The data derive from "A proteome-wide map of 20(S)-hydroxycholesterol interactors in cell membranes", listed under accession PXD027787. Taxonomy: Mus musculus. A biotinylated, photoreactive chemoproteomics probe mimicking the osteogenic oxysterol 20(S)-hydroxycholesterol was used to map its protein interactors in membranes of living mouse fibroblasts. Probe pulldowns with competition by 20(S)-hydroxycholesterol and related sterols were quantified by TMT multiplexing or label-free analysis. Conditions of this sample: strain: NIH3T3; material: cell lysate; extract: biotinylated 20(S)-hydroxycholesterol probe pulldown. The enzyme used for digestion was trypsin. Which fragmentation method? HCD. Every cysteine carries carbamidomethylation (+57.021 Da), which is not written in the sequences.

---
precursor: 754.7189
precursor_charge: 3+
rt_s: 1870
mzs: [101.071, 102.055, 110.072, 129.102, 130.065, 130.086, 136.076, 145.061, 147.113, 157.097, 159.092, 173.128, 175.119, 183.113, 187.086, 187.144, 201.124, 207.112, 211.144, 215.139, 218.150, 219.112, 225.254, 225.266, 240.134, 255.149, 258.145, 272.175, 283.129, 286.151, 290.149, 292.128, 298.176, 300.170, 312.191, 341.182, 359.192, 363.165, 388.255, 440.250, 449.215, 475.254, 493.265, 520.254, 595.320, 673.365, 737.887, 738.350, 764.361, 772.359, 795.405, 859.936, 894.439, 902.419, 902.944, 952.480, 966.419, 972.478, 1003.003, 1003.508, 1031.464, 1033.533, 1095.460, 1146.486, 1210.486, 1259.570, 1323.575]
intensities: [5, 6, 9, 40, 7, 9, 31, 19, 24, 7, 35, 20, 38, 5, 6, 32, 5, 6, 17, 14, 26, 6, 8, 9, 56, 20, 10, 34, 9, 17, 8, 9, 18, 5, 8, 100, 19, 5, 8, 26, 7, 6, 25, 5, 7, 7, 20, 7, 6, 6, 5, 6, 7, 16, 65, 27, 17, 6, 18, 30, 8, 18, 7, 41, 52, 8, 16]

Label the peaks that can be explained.
- 101.071: immonium Q
- 102.055: immonium E
- 129.102: y1-H2O
- 130.086: y1-NH3
- 145.061: b1
- 147.113: y1
- 157.097: int(GV)
- 187.144: int(IT-CO)
- 201.124: y2-NH3
- 215.139: int(IT)
- 218.150: y2
- 240.134: b2-H2O
- 258.145: b2
- 341.182: b3-H2O
- 359.192: b3
- 388.255: y4
- 440.250: b4-H2O
- 595.320: y11++
- 673.365: y13++
- 737.887: y14++
- 795.405: y15++
- 894.439: y17-NH3++
- 902.944: y17++
- 952.480: y18++
- 1003.003: y19++
- 1003.508: y19++ iso1
- 1033.533: y10

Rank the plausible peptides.
1) [Carbamyl]-TITVSQDEGVRPSTTMQGLAK	highly likely, 90%

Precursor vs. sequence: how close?
Calculated m/z 754.7180 implies an error of +1.2 ppm.

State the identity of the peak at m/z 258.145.
You are looking at b2 at m/z 258.145, which corresponds to the first 2 residues (TI), charge 1+.

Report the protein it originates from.
3-ketoacyl-CoA thiolase A, peroxisomal (Acaa1a, Q921H8), residues 239 to 259 (other genes whose proteins hold it: 1).